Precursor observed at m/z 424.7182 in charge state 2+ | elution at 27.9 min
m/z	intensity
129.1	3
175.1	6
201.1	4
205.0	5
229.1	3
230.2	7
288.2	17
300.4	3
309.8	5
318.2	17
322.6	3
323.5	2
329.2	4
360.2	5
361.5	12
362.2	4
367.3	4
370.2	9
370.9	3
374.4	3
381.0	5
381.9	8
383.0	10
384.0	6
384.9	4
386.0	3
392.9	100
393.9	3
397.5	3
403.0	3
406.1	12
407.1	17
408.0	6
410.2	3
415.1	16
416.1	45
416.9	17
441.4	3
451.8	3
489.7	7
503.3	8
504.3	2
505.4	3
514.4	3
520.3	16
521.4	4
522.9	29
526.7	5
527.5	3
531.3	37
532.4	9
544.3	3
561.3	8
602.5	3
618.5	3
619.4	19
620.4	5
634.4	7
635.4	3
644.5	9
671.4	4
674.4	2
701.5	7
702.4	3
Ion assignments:
175.1  y1
205.0  b2
288.2  y2
318.2  b3
416.1  precursor-H2O^2
531.3  y4
532.4  y4 13C
561.3  b5
644.5  y5
674.4  b6
701.5  y6
702.4  y6 13C
First choice: M[Oxidation]GLNEIR, 0.99
Modified residues: oxidation on M1
Precursor error: -0.4 ppm
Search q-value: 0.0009
Protein: Alanine--tRNA ligase (alaS, Q18BE7)
Species: Clostridioides difficile
Observed mass: 847.422 Da
Residues the ladder does not order: N4-E5

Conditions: Sample origin: Clostridioides difficile 050-P50-2011. Experimental condition: material: cells (cytoplasmic proteome); genotype: wild type; treatment: high iron; dose: 15 µM iron; time: exponential growth phase; medium: Clostridium difficile minimal medium (CDMM). Proteolytic enzyme: trypsin. The fragmentation method was CID, and the measurements were made on LTQ Orbitrap Elite. Fragment masses are of low resolution, good to about 0.5 m/z.